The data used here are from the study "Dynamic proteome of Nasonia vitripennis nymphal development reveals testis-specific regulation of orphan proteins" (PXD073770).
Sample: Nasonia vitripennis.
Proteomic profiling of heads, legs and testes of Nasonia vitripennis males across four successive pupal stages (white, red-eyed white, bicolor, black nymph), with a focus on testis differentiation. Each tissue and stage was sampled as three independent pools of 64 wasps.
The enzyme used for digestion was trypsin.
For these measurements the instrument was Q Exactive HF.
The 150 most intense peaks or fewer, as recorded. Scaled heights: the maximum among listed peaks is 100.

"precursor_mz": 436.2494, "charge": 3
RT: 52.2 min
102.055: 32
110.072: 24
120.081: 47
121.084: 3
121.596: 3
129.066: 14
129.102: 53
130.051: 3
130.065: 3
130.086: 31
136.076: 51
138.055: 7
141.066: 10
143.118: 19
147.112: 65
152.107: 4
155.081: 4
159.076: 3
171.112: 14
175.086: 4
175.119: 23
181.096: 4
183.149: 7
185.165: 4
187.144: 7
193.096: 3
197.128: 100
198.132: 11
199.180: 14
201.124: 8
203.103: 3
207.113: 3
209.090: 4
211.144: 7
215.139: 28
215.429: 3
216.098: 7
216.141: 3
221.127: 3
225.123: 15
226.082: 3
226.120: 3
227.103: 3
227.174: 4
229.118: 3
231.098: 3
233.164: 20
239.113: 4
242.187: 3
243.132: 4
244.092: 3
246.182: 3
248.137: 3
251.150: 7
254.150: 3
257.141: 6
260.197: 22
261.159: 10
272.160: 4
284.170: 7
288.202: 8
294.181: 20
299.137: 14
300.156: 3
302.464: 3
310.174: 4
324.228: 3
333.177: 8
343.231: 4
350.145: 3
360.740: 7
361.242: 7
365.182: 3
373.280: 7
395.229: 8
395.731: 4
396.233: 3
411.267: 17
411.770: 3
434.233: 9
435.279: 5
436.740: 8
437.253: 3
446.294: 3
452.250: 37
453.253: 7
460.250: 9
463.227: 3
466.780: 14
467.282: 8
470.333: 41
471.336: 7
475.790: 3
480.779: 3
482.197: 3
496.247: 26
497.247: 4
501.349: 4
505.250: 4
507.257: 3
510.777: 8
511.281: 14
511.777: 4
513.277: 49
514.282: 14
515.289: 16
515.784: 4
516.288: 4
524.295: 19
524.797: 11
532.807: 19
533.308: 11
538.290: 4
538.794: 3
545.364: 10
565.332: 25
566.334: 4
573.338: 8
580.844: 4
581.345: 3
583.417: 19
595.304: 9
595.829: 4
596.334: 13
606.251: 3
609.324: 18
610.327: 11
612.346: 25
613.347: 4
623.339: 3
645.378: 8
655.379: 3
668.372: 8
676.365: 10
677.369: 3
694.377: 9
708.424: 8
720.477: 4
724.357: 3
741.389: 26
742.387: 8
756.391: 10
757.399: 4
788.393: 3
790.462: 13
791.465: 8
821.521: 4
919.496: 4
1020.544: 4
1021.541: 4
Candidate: ELNETHLPLLK (99%)
Formula: C59H99N15O18
Calculated mass: 1305.7293 Da
Mass error: -2.2 ppm
Backbone bonds with an ion: 9 of 10
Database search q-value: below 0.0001
Protein: m7GpppX diphosphatase (100121865, A0A7M7GFC5)
Position in protein: 232-242
Precursor neutral mass: 1305.726 Da
Order not shown by the fragments: E1-L2
Peak assignments: y1 at 147.11, y2 at 260.20, y3 at 373.28, y3^2 at 187.14, y4 at 470.33, y5 at 583.42, y6 at 720.48, y6^2 at 360.74, y7 at 821.52, y7^2 at 411.27, y8^2 at 475.79, y9^2 at 532.81, b2 at 243.13, y1-H2O at 129.10, y1-NH3 at 130.09, y2-H2O at 242.19, y8-H2O^2 at 466.78, y9-NH3^2 at 524.30, b2-H2O at 225.12, a1 at 102.06, a2 at 215.14, internal LPL at 324.23, internal NETH at 482.20, immonium H at 110.07, a2 iso1 at 216.14, y7^2 iso1 at 411.77, y8-H2O^2 iso1 at 467.28, y4 iso1 at 471.34, y9-NH3^2 iso1 at 524.80, y9^2 iso1 at 533.31
Probably co-isolated: QRLDVELGTFK (3+), giving y2 at 294.18, y3 at 395.23, y4 at 452.25, b4 at 513.28, y5 at 565.33, b5 at 612.35, y6 at 694.38, b6 at 741.39